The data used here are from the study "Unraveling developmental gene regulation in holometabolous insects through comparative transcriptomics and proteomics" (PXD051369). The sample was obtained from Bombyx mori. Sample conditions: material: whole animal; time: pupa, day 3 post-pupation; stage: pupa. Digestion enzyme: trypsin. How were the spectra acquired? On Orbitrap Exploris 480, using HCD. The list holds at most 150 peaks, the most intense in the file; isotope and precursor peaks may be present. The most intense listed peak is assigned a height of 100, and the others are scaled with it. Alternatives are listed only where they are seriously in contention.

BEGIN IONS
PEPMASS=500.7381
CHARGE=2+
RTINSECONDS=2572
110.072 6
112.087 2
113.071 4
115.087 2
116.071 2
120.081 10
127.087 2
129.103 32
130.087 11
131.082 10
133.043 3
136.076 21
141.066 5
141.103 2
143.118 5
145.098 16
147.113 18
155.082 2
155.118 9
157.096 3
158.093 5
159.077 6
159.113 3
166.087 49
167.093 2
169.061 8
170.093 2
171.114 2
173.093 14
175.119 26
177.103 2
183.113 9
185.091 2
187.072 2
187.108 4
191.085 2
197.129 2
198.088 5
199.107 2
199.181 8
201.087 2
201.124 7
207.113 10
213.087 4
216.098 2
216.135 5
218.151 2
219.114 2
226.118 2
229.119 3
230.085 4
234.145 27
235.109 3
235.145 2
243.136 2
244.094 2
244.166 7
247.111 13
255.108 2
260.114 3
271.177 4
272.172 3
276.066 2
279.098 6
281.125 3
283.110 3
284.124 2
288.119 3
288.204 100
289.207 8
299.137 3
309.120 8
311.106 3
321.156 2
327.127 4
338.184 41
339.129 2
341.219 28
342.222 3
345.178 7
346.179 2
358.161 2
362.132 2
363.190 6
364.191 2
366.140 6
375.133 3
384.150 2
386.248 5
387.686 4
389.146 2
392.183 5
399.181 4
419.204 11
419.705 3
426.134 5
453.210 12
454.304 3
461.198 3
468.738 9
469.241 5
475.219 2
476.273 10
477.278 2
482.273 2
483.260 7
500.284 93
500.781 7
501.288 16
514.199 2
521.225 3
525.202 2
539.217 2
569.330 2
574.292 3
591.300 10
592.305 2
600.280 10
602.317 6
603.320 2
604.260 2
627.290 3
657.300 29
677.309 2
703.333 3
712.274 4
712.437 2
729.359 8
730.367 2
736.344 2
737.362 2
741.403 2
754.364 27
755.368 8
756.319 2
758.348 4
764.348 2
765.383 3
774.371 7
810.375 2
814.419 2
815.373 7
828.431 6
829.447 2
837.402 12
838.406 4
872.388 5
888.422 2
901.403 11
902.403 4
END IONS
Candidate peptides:
1) VM[Oxidation]YDLESK (prob. 99%)
Elemental formula: C43H69N9O16S
Precursor mass error: +3.3 ppm
Intensity explained: 24%
Bond coverage: 7 of 7
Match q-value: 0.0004
Measured neutral mass: 999.462 Da
Marked peaks: 129.103 [y1-H2O], 130.087 [y1-NH3], 136.076 [imm Y], 147.113 [y1], 183.113 [b2-CH4SO], 216.135 [y2-H2O], 219.114 [a2], 234.145 [y2], 247.111 [b2], 345.178 [y3-H2O], 346.179 [b3-CH4SO], 363.190 [y3], 364.191 [y3 13C], 468.738 [parent-CH4SO^2+], 469.241 [parent-CH4SO^2+ 13C], 476.273 [y4], 477.278 [y4 13C], 525.202 [b4], 574.292 [b5-CH4SO], 591.300 [y5], 592.305 [y5 13C], 703.333 [b6-CH4SO], 754.364 [y6], 755.368 [y6 13C], 837.402 [y7-CH4SO], 838.406 [y7-CH4SO 13C], 901.403 [y7], 902.403 [y7 13C]
Another precursor seems to contribute: EGGTGFDYR (2+, m/z 501.22): 175.119 [y1], 187.072 [b2], 244.094 [b3], 338.184 [y2], 453.210 [y3], 600.280 [y4], 657.300 [y5], 758.348 [y6], 815.373 [y7], 872.388 [y8]